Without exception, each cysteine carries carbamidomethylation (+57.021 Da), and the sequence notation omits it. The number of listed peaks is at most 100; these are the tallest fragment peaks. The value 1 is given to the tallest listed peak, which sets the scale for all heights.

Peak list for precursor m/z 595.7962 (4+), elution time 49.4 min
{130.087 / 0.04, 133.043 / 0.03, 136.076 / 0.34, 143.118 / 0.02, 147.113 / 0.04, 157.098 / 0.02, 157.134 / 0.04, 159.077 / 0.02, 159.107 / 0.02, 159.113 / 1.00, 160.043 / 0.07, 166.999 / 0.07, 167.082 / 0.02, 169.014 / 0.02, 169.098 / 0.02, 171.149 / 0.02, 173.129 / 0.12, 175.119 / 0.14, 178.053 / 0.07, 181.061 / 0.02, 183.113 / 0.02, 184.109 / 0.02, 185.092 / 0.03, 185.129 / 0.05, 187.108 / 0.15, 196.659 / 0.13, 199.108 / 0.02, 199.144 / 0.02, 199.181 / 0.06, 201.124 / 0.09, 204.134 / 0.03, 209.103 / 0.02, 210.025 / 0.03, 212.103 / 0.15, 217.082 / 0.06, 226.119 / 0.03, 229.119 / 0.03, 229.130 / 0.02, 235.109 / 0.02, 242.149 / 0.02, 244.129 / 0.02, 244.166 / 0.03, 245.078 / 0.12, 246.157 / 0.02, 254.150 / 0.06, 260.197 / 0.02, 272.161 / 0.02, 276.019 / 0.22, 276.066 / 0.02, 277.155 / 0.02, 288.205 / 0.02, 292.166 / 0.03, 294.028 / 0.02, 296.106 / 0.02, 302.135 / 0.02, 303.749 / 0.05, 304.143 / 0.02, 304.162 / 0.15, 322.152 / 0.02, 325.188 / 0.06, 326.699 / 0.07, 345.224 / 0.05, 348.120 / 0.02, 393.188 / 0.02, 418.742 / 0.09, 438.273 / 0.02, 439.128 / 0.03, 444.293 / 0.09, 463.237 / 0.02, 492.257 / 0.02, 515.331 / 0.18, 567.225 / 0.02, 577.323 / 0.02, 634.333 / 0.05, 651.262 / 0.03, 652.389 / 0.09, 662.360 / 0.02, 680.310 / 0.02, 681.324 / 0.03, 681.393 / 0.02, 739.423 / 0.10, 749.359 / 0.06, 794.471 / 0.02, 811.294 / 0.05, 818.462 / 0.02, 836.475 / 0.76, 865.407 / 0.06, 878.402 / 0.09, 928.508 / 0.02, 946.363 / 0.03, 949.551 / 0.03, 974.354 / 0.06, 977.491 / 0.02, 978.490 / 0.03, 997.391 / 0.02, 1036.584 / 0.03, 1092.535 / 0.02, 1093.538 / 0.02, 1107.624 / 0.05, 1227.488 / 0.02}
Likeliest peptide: SVDEYKDCYLASIPSHAVVAR 99%
Mods: only the fixed ones
Calculated monoisotopic mass: 2379.1529 Da
Mass error: +1.2 ppm
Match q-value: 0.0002
Measured neutral mass: 2379.156 Da
Order not fixed by the main ion series: S1-V2, E4-C8, Y9-L10
Interpreted peaks: imm. C(cam) 133.043, imm. Y 136.076, internal PS-28 157.098, internal LA-28 157.134, internal AS 159.077, a2 159.113, internal PS-18 167.082, b2-18 169.098, internal VV-28 171.149, internal SI-28 173.129, y1 175.119, internal SI-18 183.113, internal PS 185.092, internal LA 185.129, b2 187.108, internal VV 199.144, internal SI 201.124, internal HA 209.103, internal DE-28 217.082, y2-17 229.130, internal KD 244.129, internal DE 245.078, y2 246.157, internal LAS-18 254.150, internal LAS 272.161, internal DC 276.066, internal YL 277.155, internal YK 292.166, b3 302.135, internal PSH-18 304.143, internal PSH 322.152, y6(2+) 326.699, y3 345.224, internal PSHA 393.188, y8(2+) 418.742, internal DCY 439.128, y4 444.293, internal PSHAV 492.257, y5 515.331, internal YKDC 567.225, y6 652.389, y7 739.423, y8-18 818.462, y8 836.475, y9 949.551, b8 997.391, y10 1036.584, y11 1107.624

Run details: Sample organism: Equus caballus. Label-free proteomics of horse cheek tooth dental pulp to characterise protein changes with ageing and dental disease. Teeth came from mature adult, old healthy and diseased (apical infection) horses, with old healthy teeth as age-matched controls for disease. Sample conditions: material: dental pulp of cheek tooth; extract: guanidine hydrochloride extract. Peptides were generated by digestion with trypsin. What were the spectra measured on? Q Exactive HF.